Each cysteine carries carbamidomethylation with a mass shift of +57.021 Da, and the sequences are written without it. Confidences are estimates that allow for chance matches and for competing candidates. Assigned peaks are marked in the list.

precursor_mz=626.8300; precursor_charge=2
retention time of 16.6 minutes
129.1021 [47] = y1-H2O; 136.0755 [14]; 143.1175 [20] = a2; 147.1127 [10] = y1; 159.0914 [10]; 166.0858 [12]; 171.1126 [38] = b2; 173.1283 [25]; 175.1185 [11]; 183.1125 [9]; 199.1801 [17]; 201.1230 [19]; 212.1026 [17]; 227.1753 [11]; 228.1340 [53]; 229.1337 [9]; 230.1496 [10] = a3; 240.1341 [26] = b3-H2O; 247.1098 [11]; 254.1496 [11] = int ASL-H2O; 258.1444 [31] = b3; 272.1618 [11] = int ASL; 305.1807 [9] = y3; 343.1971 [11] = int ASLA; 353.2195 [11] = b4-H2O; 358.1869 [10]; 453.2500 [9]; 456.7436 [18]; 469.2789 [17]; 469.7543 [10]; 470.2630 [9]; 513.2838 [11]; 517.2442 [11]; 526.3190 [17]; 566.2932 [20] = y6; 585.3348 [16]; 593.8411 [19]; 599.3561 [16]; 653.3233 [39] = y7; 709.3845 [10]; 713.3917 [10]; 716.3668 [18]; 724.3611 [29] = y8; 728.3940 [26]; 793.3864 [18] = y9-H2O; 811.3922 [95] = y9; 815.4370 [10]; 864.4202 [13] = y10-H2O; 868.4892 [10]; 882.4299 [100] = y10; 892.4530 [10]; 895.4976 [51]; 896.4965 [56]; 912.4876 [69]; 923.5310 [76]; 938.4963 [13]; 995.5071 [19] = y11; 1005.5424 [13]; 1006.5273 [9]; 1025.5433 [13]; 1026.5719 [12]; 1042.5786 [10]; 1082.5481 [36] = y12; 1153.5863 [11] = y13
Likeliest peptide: VASLASASGGFGTK
Probability correct: 99%
Not ruled out: none
Modified residues: none | Theoretical neutral mass: 1251.6459 Da | Source protein: Enhancer of mRNA-decapping protein 4 (EDC4, Q6P2E9) | Protein positions: 885-898 | Taxon: Homo sapiens | Order taken from the database: G9-F11, G12-T13

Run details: Sample organism: Homo sapiens. Recorded for this sample: run type: fraction series; strain: HEK293; material: cells; fraction: 20. Fragmented using HCD.